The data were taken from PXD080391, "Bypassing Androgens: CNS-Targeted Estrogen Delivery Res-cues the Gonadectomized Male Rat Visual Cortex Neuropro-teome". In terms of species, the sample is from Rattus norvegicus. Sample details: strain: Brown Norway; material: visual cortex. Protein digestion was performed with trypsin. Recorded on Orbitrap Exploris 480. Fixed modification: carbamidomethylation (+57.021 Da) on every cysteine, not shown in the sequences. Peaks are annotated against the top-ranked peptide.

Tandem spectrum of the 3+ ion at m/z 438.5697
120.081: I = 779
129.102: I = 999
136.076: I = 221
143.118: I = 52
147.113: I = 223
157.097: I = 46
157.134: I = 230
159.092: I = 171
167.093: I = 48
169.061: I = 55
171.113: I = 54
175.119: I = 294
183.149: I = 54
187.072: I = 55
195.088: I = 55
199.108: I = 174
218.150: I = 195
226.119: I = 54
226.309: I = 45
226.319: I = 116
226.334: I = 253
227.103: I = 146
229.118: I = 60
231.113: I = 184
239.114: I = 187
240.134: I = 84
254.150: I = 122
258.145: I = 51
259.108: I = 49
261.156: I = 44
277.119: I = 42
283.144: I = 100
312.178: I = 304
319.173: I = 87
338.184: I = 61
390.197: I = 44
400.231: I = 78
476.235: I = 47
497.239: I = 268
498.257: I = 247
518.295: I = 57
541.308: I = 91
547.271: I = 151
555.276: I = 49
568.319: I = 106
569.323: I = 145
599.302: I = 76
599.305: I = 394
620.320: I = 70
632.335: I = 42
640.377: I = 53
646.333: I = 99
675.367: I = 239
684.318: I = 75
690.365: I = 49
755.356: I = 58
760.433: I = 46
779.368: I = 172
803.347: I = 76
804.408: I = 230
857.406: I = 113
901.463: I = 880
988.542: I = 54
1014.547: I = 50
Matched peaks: y1-H2O 129.102, y1 147.113, b2-H2O 169.061, b2 187.072, y2 218.150, y6^2 338.184, y4 476.235, y5 547.271, internal PEKAE 555.276, y6 675.367, internal PEKAEE 684.318, y7 804.408, y8 901.463, y9 1014.547
Interpretation: EGILPEKAEEAK
Estimated confidence: 0.99
Mods: none; Intensity explained: 34%; Bond coverage: 9 of 11; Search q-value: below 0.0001; Organism: Rattus norvegicus; Observed mass: 1312.687 Da; Order not shown by the fragments: E1-G2
Likely co-fragmented peptide: VTHYFIDLNKKENK (4+), giving y2 261.156, y3 390.197, y4 518.295, y6 760.433, y8 988.542